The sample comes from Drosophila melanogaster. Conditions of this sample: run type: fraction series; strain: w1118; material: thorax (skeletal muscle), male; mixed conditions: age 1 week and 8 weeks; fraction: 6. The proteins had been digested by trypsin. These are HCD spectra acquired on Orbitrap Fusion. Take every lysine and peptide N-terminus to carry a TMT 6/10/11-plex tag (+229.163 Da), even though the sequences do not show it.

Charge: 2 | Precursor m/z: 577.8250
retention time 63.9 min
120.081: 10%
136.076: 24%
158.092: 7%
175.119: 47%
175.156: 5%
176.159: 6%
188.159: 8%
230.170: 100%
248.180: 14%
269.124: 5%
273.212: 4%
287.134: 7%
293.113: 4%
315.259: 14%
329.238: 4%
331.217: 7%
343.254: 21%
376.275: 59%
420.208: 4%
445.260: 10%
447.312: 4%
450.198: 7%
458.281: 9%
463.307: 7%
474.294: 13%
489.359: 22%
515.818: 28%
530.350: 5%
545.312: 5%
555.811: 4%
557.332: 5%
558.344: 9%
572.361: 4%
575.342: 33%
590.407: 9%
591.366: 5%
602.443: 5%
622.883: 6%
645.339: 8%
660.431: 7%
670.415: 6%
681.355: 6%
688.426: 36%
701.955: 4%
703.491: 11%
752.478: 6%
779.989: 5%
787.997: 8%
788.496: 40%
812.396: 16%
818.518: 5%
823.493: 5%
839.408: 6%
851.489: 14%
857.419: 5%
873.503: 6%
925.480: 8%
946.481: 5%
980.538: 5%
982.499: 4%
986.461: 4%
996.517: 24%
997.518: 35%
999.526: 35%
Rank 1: LMTLYER
Estimated probability: 99%
Mass error: -1.2 ppm
Matched intensity: 44%
Cleavages seen: 6 of 6
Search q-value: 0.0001
Protein: Acetyl-CoA carboxylase, isoform A (Acc, A1Z784)
Organism: Drosophila melanogaster
Observed mass: 1153.635 Da
Order not shown by the fragments: none
Peak annotations: {"Imm-Y": 136.076, "y1-17": 158.092, "y1": 175.119, "intact tag": 230.170, "y2-17": 287.134, "a1": 315.259, "b1": 343.254, "y3-17": 450.198, "b2": 474.294, "b3-18": 557.332, "b3": 575.342, "a4": 660.431, "b4-18": 670.415, "y5": 681.355, "b4": 688.426, "y6": 812.396, "a5": 823.493, "b5": 851.489, "b6": 980.538}